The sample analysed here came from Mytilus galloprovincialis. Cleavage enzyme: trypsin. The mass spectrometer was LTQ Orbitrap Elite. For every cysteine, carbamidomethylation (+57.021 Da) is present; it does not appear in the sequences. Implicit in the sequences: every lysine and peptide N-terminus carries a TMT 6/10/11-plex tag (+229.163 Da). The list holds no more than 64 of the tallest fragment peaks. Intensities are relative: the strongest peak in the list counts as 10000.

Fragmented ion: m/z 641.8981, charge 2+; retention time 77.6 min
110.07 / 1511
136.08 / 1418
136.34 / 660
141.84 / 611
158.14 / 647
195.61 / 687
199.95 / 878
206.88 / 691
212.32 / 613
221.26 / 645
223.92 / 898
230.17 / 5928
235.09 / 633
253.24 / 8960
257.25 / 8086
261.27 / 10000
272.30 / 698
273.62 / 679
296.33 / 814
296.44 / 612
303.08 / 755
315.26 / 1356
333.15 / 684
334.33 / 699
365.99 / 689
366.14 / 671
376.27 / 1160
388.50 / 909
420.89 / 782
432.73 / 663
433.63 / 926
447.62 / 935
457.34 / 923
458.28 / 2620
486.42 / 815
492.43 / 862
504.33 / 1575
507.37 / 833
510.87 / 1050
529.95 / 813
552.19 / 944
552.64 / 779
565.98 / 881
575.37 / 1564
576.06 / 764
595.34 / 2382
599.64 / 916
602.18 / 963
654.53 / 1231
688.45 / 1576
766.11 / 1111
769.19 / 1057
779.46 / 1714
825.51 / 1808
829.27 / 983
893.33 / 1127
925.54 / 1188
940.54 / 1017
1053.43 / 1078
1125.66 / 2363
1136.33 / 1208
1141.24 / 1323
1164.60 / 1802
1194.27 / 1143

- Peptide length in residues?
  It contains 7 residues.

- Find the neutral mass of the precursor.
  Result 1281.782 Da; calc: (m/z − 1.00728) × 2.

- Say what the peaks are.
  [(110.07, "imm. H"), (230.17, "tag ion"), (315.26, "a1"), (376.27, "y1"), (458.28, "b2"), (504.33, "y2"), (575.37, "y3"), (595.34, "b3"), (688.45, "y4"), (779.46, "b5"), (825.51, "y5"), (940.54, "y6")]

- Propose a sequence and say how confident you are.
  LDHLAQK [0.99]